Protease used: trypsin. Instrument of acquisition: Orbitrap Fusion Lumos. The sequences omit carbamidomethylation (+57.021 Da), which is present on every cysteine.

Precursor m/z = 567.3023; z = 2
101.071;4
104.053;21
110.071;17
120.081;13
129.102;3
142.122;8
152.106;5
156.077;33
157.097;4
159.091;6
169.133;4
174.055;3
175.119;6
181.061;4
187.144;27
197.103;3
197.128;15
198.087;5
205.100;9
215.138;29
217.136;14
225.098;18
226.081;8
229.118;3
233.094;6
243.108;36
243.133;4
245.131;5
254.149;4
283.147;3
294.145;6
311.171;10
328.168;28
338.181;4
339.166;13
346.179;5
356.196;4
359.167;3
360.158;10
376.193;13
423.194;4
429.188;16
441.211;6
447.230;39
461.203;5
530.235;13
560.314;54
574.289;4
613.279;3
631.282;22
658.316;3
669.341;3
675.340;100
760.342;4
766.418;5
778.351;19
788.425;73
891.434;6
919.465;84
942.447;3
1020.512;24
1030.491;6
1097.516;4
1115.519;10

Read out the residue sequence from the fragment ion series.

Precursor m/z 567.3023, charge 2+, neutral mass 1132.590 Da.

y-ion series, C-terminus onward, starting at 19.018 (water plus a proton):
y1 175.119: +156.101 = R
y3 376.193: +201.074 = a mass that would fit N + S
y4 447.230: +71.037 = A
y5 560.314: +113.084 = L/I
y6 675.340: +115.026 = D
y7 788.425: +113.085 = L/I
y8 919.465: +131.040 = M
y9 1020.512: +101.047 = T
From the last y ion to the whole peptide (MH+): 113.09 = L/I

b ions: N-terminus first, starting mass one proton (1.007):
b2 215.138: +214.131 = a mass that would fit L/I + T
b3 346.179: +131.041 = M
b5 574.289: +228.110 = a mass that would fit D + L/I, or E + V, or M + P

That gives LTMLDLA(201.074 Da)R; these steps do not settle the rest. Any L could be I.

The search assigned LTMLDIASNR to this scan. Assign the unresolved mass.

SN weighs 201.075, for the gap of 201.074.
Its calculated mass is 1132.591 Da, and the precursor gives 1132.590.

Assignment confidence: high
Peak labels:
mz,ion
175.119,y_1
376.193,y_3
447.230,y_4
560.314,y_5
675.340,y_6
788.425,y_7
919.465,y_8
1020.512,y_9
215.138,b_2
346.179,b_3
574.289,b_5
359.167,y_3-NH3
658.316,y_6-NH3
197.128,b_2-H2O
328.168,b_3-H2O
187.144,a_2
205.100,internal TM-CO
217.136,internal ML-CO
229.118,internal LD
233.094,internal TM
245.131,internal ML
360.158,internal MLD
461.203,internal TMLD
104.053,M immonium